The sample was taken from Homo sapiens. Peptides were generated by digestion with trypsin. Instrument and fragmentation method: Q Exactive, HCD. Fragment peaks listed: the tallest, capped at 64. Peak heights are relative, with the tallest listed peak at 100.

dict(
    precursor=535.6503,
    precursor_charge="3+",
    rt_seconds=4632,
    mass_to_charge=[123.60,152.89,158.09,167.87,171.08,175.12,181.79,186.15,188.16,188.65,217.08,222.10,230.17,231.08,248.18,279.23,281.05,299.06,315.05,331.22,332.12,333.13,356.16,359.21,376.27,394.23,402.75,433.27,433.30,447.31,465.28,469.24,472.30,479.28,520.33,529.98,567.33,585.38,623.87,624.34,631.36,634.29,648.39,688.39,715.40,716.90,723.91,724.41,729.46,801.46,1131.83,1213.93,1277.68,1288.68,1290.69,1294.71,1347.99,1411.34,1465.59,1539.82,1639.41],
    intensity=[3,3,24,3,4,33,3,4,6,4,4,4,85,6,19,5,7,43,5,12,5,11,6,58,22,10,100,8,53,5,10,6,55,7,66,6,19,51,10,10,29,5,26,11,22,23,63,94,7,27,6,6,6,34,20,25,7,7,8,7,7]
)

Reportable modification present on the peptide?
Yes, this peptide has a TMT 6/10/11-plex tag on the N-terminus and a TMT 6/10/11-plex tag on K10.

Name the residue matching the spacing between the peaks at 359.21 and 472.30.
Delta = 113.09; match: leucine or isoleucine (L/I) (residue mass 113.08).

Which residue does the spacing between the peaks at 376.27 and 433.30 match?
The peaks are 57.03 apart, matching glycine (G) with residue mass 57.02.

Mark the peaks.
376.27 y1
433.30 y2
520.33 y3
648.39 y4
402.75 y5^2
567.33 y8^2
623.87 y9^2
359.21 b1
472.30 b2
585.38 b3
801.46 b5
479.28 b6^2
631.36 y4-17
394.23 y5-17^2
331.22 a1
529.98 precursor-17^3
217.08 TD internal
230.17 cleaved tag

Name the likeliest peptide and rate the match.
* [TMT6plex]-EIITDRQSGK[TMT6plex], probability 0.99

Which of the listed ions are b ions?
b1, b2, b3, b5 and b6.